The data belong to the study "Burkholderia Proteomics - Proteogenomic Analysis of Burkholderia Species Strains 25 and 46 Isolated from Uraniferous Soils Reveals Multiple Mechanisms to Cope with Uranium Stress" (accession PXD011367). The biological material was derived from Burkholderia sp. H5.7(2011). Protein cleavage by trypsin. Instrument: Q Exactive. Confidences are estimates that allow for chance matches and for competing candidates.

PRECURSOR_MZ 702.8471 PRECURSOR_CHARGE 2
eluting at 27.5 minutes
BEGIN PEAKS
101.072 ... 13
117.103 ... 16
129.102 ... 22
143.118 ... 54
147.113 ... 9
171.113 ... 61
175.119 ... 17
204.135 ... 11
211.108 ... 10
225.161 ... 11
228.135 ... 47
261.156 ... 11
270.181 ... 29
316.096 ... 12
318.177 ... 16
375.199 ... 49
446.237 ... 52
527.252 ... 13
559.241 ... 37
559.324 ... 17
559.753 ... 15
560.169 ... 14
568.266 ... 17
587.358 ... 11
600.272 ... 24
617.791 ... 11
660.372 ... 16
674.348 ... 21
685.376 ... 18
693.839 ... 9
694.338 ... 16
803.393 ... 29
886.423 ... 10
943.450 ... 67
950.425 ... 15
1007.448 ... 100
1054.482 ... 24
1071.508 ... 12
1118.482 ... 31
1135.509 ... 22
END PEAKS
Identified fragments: 147.11 [y1 +K]; 204.14 [y2 +G]; 261.16 [y3 +G]; 318.18 [y4 +G]; 375.20 [y5 +G]; 446.24 [y6 +A]; 559.32 [y7 +I]; 674.35 [y8 +D]; 803.39 [y9 +E]; 950.43 [y10 +M[+15.9949]]; 1007.45 [y11 +G]; 1135.51 [y12 +Q]; 617.79 [y13++ +V]; 171.11 [b2 +GI]; 270.18 [b3 +V]; 129.10 [y1-H2O]; 886.42 [y10-CH4SO]; 943.45 [y11-CH4SO]; 1071.51 [y12-CH4SO]; 1118.48 [y12-NH3]; 143.12 [a2]; 693.84 [p-H2O++]; 694.34 [p-NH3++]; 228.14 [internal-VQ]; 101.07 [Imm-Q]
Interpretation: GIVQGM[+15.9949]EDIAGGGGK (confidence 99%)
Mods: oxidation on M6; Precursor mass error: +5.8 ppm; Explained intensity: 74%; Bonds covered: 13 of 14; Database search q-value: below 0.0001; Residues whose order the peaks leave open: G1-I2